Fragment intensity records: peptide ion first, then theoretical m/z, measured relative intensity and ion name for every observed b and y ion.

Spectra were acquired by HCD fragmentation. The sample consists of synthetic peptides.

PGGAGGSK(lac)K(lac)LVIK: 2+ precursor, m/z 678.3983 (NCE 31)
147.113 100 y1
155.081 69 b2
212.103 78 b3
260.197 68 y2
283.140 80 b4
340.162 15 b5
359.265 35 y3
397.183 10 b6
442.727 42 b9++
472.349 23 y4
484.215 4 b7
499.269 7 b10++
548.803 2 b11++
629.872 12 y12++
672.465 32 y5
684.331 21 b8
872.582 17 y6
884.447 32 b9
959.614 21 y7
997.531 58 b10
1016.635 32 y8
1073.656 43 y9
1096.600 37 b11
1144.694 34 y10
1201.715 12 y11
1258.737 34 y12

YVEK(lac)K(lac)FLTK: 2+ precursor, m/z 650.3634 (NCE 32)
147.113 55 y1
248.160 32 y2
263.139 61 b2
361.245 25 y3
392.182 15 b3
396.711 1 b5++
454.776 1 y6++
508.313 40 y4
519.297 2 y7++
526.787 5 b7++
568.832 2 y8++
592.298 4 b4
708.429 40 y5
792.414 2 b5
908.545 33 y6
939.482 3 b6
1037.588 100 y7
1052.566 2 b7
1136.656 16 y8

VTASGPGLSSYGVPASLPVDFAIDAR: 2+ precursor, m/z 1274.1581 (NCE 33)
175.119 6 y1
201.123 2 b2
246.156 38 y2
361.183 6 y3
416.214 1 b5
474.267 2 y4
513.267 1 b6
545.304 4 y5
570.288 3 b7
683.372 3 b8
692.373 28 y6
807.400 4 y7
906.468 1 y8
1003.521 34 y9
1077.521 2 b12
1095.066 1 y22++
1116.605 6 y10
1176.589 1 b13
1203.637 8 y11
1274.674 10 y12
1371.727 100 y13
1470.795 5 y14
1527.817 18 y15
1690.880 6 y16
1777.912 6 y17
1864.944 10 y18

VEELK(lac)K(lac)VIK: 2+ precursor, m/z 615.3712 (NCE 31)
147.113 57 y1
229.118 100 b2
260.197 29 y2
336.184 4 b5++
358.161 24 b3
359.265 20 y3
380.252 2 y5++
436.794 11 y6++
471.245 16 b4
501.316 12 y7++
542.318 1 b8++
559.381 33 y4
671.361 7 b5
759.497 44 y5
871.477 1 b6
872.582 29 y6
970.546 3 b7
1001.624 89 y7
1130.667 17 y8

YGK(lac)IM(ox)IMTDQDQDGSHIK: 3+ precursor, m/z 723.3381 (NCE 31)
147.113 100 y1
221.092 22 b2
260.197 24 y2
341.167 26 b5++
392.701 4 y7++
397.256 22 y3
421.208 85 b3
463.230 15 b7++
484.288 6 y4
513.754 13 b8++
534.292 28 b4
541.309 17 y5
571.757 31 y10++
622.281 2 y11++
656.336 28 y6
681.328 27 b5
756.839 9 b12++
784.395 22 y7
794.412 44 b6
817.861 6 y14++
874.403 5 y15++
1011.451 13 b17++
1027.480 29 y9
1142.507 34 y10
1374.595 6 y12
1487.679 3 y13

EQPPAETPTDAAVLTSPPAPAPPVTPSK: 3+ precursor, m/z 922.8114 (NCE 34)
147.113 25 y1
234.145 7 y2
258.108 31 b2
331.198 40 y3
355.161 9 b3
363.213 16 y7++
432.245 11 y4
447.258 14 y9++
579.830 65 y12++
725.419 75 y7
753.341 11 b7
893.509 38 y9
951.442 56 b9
964.546 10 y10
1061.599 29 y11
1158.652 100 y12
1208.543 11 b12
1245.684 10 y13